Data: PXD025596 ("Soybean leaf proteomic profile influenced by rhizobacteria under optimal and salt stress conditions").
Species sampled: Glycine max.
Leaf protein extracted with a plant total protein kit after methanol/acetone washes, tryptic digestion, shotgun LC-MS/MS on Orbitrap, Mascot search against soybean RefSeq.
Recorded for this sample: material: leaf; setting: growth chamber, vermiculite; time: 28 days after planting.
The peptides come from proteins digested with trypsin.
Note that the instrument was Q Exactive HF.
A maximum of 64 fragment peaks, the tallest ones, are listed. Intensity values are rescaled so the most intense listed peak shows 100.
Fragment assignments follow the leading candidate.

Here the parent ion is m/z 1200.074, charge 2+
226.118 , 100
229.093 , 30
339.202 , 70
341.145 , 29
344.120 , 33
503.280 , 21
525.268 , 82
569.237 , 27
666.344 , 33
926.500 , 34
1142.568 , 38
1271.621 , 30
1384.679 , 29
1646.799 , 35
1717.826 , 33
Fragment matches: y4 503.280, y5 666.344, y7 926.500, y9 1142.568, y10 1271.621, y11 1384.679, y13 1646.799, y14 1717.826, b2 229.093, b3 344.120, b5 569.237, internal PQ 226.118, internal PQL 339.202, internal DPQ 341.145, internal PQLAD 525.268
Rank 1: NNDPQLADFIESEFLYEQVK 99%
Modified residues: none
Elemental formula: C108H159N25O37
Share of listed intensity explained: 100%
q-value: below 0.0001